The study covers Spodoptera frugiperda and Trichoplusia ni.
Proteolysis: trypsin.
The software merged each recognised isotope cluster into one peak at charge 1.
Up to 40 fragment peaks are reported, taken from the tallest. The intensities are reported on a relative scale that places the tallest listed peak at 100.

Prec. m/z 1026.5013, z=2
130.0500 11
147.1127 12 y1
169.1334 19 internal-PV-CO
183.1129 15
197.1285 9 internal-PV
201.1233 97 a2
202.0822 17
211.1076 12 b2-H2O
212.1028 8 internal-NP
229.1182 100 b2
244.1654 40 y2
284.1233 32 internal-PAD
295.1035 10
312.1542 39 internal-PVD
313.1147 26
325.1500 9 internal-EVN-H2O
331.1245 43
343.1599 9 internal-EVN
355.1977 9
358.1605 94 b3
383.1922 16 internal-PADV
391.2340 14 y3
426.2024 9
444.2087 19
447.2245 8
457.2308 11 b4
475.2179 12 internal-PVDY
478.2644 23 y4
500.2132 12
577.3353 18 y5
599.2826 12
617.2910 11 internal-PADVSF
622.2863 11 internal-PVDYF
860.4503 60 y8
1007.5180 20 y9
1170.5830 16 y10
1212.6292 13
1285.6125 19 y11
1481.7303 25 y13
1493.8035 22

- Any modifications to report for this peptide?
  Modifications to report: none.

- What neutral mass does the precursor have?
  Applying (m/z − 1.00728) × 2 yields 2050.988 Da.

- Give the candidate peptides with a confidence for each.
  - DLEVNPVDYFPADVSFPK 0.99

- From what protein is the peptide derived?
  Guanine nucleotide-binding protein-like 1 (SFRICE_004050, A0A2H1VFX0, Spodoptera frugiperda), residues 90 to 107 (shared; other genes: 1).

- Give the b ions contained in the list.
  b2, b3 and b4.

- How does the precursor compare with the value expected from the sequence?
  Theory gives m/z 1026.5017; the error is then -0.4 ppm.